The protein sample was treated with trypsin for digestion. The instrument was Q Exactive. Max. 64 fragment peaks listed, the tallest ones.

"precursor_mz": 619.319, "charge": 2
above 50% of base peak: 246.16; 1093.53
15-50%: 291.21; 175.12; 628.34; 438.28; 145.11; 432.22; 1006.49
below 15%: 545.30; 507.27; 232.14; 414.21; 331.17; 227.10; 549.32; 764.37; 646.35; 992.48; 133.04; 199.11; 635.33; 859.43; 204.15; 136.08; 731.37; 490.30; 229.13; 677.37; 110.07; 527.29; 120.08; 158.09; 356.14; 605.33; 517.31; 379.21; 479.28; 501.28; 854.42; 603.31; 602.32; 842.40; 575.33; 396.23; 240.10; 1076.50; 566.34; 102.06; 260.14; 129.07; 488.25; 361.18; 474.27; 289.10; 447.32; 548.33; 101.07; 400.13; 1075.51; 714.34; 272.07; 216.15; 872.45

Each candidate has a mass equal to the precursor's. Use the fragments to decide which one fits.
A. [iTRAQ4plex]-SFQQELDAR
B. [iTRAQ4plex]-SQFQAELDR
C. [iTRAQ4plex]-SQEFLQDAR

A = [iTRAQ4plex]-SFQQELDAR.

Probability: 0.99
Assigned peaks: imm(Q) (101.07) | imm(E) (102.06) | imm(F) (120.08) | intact tag (145.11) | y1-NH3 (158.09) | y1 (175.12) | a1 (204.15) | y2-NH3 (229.13) | b1 (232.14) | y2 (246.16) | y3 (361.18) | b2 (379.21) | y4 (474.27) | a3 (479.28) | b3 (507.27) | y5 (603.31) | b4 (635.33) | y6-NH3 (714.34) | y6 (731.37) | b5 (764.37) | y7-NH3 (842.40) | y7 (859.43) | b7 (992.48) | y8 (1006.49)